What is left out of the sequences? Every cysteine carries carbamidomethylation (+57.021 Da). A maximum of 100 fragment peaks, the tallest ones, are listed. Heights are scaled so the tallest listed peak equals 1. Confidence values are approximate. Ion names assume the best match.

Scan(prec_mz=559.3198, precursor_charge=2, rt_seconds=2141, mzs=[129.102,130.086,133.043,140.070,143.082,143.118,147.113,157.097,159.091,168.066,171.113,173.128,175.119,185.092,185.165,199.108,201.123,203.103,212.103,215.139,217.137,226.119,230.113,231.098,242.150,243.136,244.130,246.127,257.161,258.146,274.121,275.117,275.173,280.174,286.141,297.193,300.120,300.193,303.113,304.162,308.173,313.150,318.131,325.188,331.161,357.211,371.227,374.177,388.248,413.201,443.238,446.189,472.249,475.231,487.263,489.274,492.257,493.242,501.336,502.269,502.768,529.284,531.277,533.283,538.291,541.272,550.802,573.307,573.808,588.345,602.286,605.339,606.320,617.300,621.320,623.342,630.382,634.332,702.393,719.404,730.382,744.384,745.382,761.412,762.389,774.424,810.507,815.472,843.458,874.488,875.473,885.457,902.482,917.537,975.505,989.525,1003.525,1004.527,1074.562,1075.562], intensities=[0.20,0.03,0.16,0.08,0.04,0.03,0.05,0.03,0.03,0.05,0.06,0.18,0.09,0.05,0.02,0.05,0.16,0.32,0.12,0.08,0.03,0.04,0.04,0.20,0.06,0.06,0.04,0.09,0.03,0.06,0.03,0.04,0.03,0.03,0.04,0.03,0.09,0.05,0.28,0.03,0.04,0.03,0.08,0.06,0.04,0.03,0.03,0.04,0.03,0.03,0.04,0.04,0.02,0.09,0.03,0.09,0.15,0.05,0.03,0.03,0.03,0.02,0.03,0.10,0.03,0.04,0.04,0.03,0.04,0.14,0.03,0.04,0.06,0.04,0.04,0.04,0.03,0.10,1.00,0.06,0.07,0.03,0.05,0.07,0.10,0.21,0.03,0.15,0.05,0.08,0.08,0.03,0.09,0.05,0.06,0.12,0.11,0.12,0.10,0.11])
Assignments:
147.113	y1 +K
275.173	y2 +Q
388.248	y3 +L
501.336	y4 +L
630.382	y5 +E
761.412	y6 +M
989.525	y8 +DI
244.130	b2 +KD
357.211	b3 +I
617.300	b5 +ME
730.382	b6 +L
843.458	b7 +L
129.102	y1-18
130.086	y1-17
257.161	y2-18
258.146	y2-17
371.227	y3-17
744.384	y6-17
226.119	b2-18
550.802	prec-17^2+
Sequence: KDIMELLQK - 90%
PTMs: none
Calculated mass: 1116.6213 Da
Precursor mass error: +3.4 ppm
Bonds covered: 8 of 8
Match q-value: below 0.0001
Source protein: UDP-glucuronosyltransferase 3A1 (Ugt3a1, Q3UP75)
Location: 127-135
Protein's organism: Mus musculus
Measured neutral mass: 1116.625 Da
Order taken from the database: none

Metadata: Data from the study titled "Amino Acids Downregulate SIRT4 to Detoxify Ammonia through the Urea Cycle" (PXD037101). This one is from Mus musculus. Sample details: material: liver; extract: carbamyl-lysine peptide immunoenrichment. The proteins were cleaved with trypsin. Setup: Orbitrap Fusion Lumos, HCD.